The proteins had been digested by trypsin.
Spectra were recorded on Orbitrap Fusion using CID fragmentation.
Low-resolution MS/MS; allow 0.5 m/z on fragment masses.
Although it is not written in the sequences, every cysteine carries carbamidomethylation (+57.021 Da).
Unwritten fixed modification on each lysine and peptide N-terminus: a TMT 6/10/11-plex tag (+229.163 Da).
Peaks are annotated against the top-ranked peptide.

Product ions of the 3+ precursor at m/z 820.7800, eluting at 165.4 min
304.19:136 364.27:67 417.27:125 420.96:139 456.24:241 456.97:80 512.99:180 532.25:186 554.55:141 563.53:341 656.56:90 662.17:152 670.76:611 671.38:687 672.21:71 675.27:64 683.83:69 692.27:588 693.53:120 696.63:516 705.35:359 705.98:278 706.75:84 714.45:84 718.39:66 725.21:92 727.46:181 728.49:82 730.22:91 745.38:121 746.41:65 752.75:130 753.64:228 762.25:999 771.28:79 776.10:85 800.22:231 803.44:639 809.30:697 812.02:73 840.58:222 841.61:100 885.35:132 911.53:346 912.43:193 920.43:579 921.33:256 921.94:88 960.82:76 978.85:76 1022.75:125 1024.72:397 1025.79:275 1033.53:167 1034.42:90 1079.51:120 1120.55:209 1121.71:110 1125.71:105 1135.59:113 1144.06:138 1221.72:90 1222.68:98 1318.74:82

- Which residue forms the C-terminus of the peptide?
  Residue: arginine (R).

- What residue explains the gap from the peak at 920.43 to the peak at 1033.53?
  The step is 113.10; leucine or isoleucine (L/I) has residue mass 113.08 and matches it.

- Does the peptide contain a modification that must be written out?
  Negative.

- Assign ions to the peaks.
  304.19 y2; 417.27 y3; 532.25 y4; 692.27 y5; 920.43 y7; 1033.53 y8; 1120.55 y9; 656.56 b4; 727.46 b5; 364.27 b5²⁺; 840.58 b6; 420.96 b6²⁺; 911.53 b7; 1024.72 b8; 512.99 b8²⁺; 1125.71 b9; 563.53 b9²⁺; 671.38 b11²⁺; 714.45 b12²⁺; 771.28 b13²⁺; 885.35 b15²⁺; 1022.75 b17²⁺; 675.27 y5-NH3; 705.35 b12-H2O²⁺; 762.25 b13-H2O²⁺; 1221.72 b10-H2O or y10; 728.49 b5 isotope; 841.61 b6 isotope; 912.43 b7 isotope; 921.33 y7 isotope; 1025.79 b8 isotope; 1034.42 y8 isotope; 1121.71 y9 isotope

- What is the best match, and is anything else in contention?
  ALLEAIAITNTSLVECDLER (0.99)

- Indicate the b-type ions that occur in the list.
  b4, b5, b6, b7, b8, b9, b11, b12, b13, b15 and b17.

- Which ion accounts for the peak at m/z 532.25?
  The signal at m/z 532.25 is annotated y4: the last 4 residues (DLER), charge 1+.

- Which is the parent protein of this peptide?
  Uncharacterized protein (PAPYR_4395, A0ABQ8UMX7), residues 256 to 275.